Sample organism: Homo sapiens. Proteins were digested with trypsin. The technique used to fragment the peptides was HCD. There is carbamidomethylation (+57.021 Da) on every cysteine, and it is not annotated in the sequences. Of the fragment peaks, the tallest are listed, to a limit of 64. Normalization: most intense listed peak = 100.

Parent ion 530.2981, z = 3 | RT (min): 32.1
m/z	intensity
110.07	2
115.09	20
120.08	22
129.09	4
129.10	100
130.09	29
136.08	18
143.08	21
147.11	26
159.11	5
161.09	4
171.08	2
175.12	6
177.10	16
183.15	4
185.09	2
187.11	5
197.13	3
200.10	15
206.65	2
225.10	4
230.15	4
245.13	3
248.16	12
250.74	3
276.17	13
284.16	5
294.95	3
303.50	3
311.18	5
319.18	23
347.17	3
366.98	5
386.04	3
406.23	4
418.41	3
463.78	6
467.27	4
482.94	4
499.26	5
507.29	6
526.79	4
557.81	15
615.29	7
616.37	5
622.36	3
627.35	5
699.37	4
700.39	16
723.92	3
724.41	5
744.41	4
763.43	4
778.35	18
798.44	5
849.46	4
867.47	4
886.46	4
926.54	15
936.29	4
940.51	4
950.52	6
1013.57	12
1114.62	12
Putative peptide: AAGFKTSPGRPLGTTK, 0.99
Formula: C70H117N21O21
Precursor error: -0.5 ppm
Explained intensity: 62%
Backbone bonds with an ion: 10 of 15
Order taken from the database: P8-R10, P11-L12, G13-T14
Fragment ions: 115.09 = a2; 120.08 = F immonium; 129.10 = y1-H2O; 130.09 = y1-NH3; 143.08 = b2; 147.11 = y1; 200.10 = b3; 230.15 = y2-H2O; 248.16 = y2; 311.18 = PGR internal; 319.18 = a4; 347.17 = b4; 406.23 = y4; 463.78 = y9^2; 482.94 = y14^3; 507.29 = y10^2; 557.81 = y11^2; 616.37 = y6; 723.92 = y14^2; 926.54 = y9; 1013.57 = y10; 1114.62 = y11